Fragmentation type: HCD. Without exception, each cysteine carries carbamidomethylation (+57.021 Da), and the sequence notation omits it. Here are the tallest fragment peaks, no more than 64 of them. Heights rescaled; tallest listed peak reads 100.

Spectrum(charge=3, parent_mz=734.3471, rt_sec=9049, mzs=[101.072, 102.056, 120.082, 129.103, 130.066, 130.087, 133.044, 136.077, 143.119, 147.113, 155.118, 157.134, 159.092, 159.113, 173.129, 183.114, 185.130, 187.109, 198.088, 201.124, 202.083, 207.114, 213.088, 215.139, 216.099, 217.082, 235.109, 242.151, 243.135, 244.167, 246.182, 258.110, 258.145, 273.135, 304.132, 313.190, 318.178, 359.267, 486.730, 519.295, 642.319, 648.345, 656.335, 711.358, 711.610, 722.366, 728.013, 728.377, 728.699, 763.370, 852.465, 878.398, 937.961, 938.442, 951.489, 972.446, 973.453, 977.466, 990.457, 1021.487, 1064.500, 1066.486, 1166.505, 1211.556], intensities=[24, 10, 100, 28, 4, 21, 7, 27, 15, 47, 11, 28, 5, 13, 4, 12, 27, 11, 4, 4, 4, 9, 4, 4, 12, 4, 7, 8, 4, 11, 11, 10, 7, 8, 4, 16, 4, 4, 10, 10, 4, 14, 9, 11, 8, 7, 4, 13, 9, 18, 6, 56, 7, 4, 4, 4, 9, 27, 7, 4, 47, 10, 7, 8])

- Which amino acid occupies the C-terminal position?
  It is lysine (K).

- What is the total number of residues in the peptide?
  A total of 19 residues.

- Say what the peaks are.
  y1 +K: 147.113
y2 +V: 246.182
y3 +L: 359.267
y4 +C: 519.295
y5 +E: 648.345
y6 +D: 763.370
y7 +D: 878.398
y8 +V: 977.466
y9 +S: 1064.500
y10 +F: 1211.556
b2 +AL: 185.130
b3 +Q: 313.190
b6 +SQN: 642.319
b9 +FNS: 990.457
y1-H2O: 129.103
y1-NH3: 130.087
b9-H2O: 972.446
b9-NH3: 973.453
a2: 157.134
internal-SV-CO: 159.113
internal-SV: 187.109
internal-QS-H2O: 198.088
internal-NS: 202.083
internal-SF-CO: 207.114
internal-QS: 216.099
internal-SF: 235.109
internal-LQ: 242.151
Imm-Q: 101.072
Imm-E: 102.056
Imm-F: 120.082
Imm-C(cam): 133.044

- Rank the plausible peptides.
  1) ALQSQNFNSFSVDDECLVK 99%

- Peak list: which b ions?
  b2, b3, b6 and b9.

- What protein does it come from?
  Tetratricopeptide repeat protein 39B (TTC39B, Q5VTQ0), residues 570 to 588.